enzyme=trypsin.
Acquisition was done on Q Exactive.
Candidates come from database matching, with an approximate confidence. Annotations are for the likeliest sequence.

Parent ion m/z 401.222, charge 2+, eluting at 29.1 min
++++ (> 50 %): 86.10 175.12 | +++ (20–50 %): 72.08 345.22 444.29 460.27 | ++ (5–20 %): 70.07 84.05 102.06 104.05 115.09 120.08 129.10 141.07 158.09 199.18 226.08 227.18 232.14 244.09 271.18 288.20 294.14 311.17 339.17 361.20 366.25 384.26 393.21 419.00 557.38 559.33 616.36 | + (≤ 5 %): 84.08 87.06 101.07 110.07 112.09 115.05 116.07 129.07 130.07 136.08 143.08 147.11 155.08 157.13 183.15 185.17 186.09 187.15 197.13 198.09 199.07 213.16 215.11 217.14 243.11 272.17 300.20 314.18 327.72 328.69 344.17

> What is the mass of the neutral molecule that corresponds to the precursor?
First m/z − 1.00728, then × 2: 800.429 Da.

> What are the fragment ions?
y1 +R 175.12; y2 +W 361.20; y3 +V 460.27; y4 +V 559.33; y5 +G 616.36; b2 +GG 115.05; b3 +A 186.09; b4 +G 243.11; y2-NH3 344.17; a2 87.06; a3 158.09; a4 215.11; V immonium 72.08; R-NH3 immonium 112.09

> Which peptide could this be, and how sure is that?
GGAGVVWR
Assignment confidence: 0.99

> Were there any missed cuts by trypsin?
The peptide contains none.

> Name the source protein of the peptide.
non-specific serine/threonine protein kinase (FRAAL1191, Q0RRG6), residues 33 to 40.

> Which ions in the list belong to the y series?
y1, y2, y3, y4 and y5.

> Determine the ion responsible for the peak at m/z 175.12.
At m/z 175.12 the ion is y1, which denotes the last residue (R), charge 1+.